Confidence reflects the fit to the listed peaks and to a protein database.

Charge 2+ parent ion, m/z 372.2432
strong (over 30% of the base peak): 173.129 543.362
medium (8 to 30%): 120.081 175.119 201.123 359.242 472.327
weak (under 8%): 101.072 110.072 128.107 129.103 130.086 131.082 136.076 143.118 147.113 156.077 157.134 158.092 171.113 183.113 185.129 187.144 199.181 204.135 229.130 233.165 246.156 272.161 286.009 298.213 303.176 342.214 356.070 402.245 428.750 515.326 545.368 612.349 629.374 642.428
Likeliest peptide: TVAIIAR
Reliability: secure, 99%
Formula: C33H62N10O9; Calculated mass: 742.4701 Da; Error: +2.3 ppm; Bond coverage: 6 of 6; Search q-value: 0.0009; Neutral mass: 742.472 Da
Interpreted peaks: a2 = 173.129, y5 = 543.362, b2 = 201.123, y1 = 175.119, y3 = 359.242, y4 = 472.327, internal-AI-CO = 157.134, b3 = 272.161, internal-AI = 185.129, y2-NH3 = 229.130, y3-NH3 = 342.214, internal-VA-CO = 143.118, b2-H2O = 183.113, y1-NH3 = 158.092, internal-VA = 171.113, y2 = 246.156, internal-AII = 298.213, y6 = 642.428

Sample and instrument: Sample origin: Mus musculus. Sample conditions: material: brain. Digestion protease: trypsin. Instrument of acquisition: Q Exactive.